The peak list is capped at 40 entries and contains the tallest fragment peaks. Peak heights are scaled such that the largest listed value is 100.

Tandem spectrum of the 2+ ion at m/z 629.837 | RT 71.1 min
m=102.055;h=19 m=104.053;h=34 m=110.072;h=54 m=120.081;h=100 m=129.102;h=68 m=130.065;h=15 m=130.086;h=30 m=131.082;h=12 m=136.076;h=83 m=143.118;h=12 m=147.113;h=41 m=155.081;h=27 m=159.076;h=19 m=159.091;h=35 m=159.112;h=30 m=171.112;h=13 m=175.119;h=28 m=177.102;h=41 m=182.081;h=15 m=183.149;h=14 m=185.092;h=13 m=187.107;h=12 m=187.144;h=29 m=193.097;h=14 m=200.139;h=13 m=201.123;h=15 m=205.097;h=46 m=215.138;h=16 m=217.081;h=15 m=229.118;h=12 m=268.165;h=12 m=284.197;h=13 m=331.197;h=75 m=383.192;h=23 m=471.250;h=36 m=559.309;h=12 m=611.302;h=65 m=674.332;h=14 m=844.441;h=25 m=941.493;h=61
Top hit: GFIPGLDLDPSK
Estimated confidence: 0.99
Elemental formula: C58H91N13O18
Matched intensity: 54%
From protein: LD24014p (Wdr33, Q9VNG2)
Protein positions: 484-495
Protein's organism: Drosophila melanogaster
Observed mass: 1257.659 Da
Order taken from the database: G1-F2, G5-L6, L8-D9, P10-S11
Fragment annotation:
ion	m/z
immonium F	120.081
y1-H2O+	129.102
y1-NH3+	130.086
y1+	147.113
a2+	177.102
b2+	205.097
internal IPG	268.165
y3+	331.197
internal PGLD	383.192
y9++	471.250
y5+	559.309
internal PGLDLD	611.302
y6+	674.332
y8+	844.441
y9+	941.493

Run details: Organism: Drosophila melanogaster. Enzyme used for proteolysis: trypsin. Mass spectrometer Q Exactive, fragmentation HCD.